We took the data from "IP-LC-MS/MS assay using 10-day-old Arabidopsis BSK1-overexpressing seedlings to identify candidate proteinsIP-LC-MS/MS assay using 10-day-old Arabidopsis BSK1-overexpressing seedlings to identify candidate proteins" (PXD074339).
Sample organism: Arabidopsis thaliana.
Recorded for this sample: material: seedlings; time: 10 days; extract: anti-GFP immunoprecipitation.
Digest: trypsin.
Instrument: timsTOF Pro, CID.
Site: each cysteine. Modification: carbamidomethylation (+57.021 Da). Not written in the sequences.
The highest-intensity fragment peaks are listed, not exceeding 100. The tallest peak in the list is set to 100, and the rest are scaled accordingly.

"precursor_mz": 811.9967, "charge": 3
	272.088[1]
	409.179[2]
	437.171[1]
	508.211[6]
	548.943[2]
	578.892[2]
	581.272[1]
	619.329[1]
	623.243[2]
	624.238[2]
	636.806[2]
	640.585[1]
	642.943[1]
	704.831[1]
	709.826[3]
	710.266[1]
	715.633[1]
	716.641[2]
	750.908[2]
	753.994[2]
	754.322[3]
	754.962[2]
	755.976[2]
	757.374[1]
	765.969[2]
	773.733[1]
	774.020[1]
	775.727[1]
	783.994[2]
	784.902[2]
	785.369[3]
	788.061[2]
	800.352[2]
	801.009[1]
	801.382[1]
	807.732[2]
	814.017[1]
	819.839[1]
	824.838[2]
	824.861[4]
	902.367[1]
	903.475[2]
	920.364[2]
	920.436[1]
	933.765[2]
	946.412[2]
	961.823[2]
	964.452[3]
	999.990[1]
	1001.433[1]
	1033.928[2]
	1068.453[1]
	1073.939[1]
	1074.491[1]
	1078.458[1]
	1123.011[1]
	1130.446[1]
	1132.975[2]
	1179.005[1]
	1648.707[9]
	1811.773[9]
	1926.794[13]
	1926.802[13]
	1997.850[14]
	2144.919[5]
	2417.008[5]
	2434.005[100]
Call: SSDFADYDDFDEHRDESLDR
Chance of being right: 90%
Molecular formula: C101H140N28O43
Theoretical neutral mass: 2432.9629 Da
Error: +2.2 ppm
Intensity explained: 63%
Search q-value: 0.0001
Stretches of unproven order: S1-D3, F10-D19
Ion assignments:
ion	m/z
b3-H2O+	272.09
a4+	409.18
b4+	437.17
b5+	508.21
b6+	623.24
y11++	709.83
y13++	824.86
b19++	1130.45
y13+	1648.71
y14+	1811.77
y15+	1926.79
y16+	1997.85
y17+	2144.92
prec+	2434.01